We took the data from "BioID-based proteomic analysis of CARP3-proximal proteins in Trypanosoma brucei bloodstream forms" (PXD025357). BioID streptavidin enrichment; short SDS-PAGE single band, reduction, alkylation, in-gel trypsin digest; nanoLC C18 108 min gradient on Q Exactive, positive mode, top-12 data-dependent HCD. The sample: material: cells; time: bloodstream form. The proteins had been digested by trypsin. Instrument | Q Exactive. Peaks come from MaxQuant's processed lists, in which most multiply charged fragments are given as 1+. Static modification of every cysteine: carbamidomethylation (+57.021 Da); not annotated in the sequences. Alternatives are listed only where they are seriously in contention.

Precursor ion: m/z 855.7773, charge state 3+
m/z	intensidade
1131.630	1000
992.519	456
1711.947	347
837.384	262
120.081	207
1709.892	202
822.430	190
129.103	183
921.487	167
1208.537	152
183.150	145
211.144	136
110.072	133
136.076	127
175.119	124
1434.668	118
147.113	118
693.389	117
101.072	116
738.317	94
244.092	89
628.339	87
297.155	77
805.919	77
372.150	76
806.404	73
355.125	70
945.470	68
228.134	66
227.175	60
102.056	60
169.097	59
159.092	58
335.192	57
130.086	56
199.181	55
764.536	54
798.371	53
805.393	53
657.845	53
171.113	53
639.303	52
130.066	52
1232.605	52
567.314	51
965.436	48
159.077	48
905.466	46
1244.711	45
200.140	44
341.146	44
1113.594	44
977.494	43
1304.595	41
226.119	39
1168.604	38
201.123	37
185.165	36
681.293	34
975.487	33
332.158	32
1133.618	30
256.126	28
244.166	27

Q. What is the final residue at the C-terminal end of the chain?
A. Lysine, written K.

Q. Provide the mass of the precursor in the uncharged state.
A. The calculation (m/z − 1.00728) × 3 returns 2564.310 Da.

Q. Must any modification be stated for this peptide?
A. No, there is none to report.

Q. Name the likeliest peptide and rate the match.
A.
* GHQASAEGVQQDLLPLVEGTTVSTK | firm, 99%

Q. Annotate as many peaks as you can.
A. 1131.630 [y11] | 837.384 [b9] | 822.430 [y8] | 129.103 [y1-H2O] | 921.487 [y9] | 1208.537 [b12] | 183.150 [int(LP-CO)] | 211.144 [int(LP)] | 110.072 [imm(H)] | 147.113 [y1] | 693.389 [y7] | 101.072 [imm(Q)] | 738.317 [b8] | 244.092 [int(QD)] | 372.150 [int(QQD)] | 228.134 [int(VQ)] | 227.175 [int(LL)] | 102.056 [imm(E)] | 159.092 [y3-H2O 2+] | 335.192 [y3] | 130.086 [y1-NH3] | 199.181 [int(LL-CO)] | 805.393 [y8-NH3] | 965.436 [b10] | 159.077 [int(AS)] | 1244.711 [y12] | 200.140 [int(VQ-CO)] | 341.146 [b7 2+] | 1113.594 [y11-H2O] | 1304.595 [b13-NH3] | 201.123 [int(TV)] | 681.293 [b7]

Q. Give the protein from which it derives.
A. ATP-dependent protease ATPase subunit HslU1 (HslU1, Q57VB1), residues 300 to 324.

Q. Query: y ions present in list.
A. y1, y3, y7, y8, y9, y11 and y12.

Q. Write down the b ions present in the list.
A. b7, b8, b9, b10 and b12.